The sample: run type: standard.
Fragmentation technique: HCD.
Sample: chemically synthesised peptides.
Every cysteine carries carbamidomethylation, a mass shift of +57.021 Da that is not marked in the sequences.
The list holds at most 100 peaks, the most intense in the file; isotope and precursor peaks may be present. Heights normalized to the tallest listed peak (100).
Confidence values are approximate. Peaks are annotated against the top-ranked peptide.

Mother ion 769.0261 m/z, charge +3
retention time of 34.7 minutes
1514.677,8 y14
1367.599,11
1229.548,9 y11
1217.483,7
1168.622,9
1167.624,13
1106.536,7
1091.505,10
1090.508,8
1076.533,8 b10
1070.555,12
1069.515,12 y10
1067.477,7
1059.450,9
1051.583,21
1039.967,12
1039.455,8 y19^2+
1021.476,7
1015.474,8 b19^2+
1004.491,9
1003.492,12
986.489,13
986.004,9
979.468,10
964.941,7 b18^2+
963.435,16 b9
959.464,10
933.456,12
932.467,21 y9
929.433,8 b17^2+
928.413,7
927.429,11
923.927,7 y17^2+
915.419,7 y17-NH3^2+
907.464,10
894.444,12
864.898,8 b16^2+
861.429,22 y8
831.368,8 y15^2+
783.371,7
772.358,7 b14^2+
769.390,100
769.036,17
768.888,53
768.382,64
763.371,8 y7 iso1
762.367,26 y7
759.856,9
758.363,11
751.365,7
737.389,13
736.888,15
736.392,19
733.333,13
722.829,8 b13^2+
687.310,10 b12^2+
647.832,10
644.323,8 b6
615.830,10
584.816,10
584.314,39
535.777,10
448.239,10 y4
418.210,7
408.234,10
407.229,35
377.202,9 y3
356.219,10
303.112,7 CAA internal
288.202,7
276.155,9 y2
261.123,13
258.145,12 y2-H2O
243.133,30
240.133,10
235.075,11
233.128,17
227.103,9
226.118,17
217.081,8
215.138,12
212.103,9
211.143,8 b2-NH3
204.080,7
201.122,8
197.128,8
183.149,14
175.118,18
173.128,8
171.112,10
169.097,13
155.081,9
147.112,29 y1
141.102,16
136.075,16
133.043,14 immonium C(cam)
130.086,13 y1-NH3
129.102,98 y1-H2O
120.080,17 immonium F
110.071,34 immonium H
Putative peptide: KVCAANFGDICHAVGQEATEK (confidence 0.99)
Modifications: only the fixed ones
Calculated mass: 2304.0627 Da
Precursor mass error: -2.7 ppm
Precursor neutral mass: 2304.056 Da
Residues the ladder does not order: K1-V2, C3-A4, A5-N6, G8-D9, G15-Q16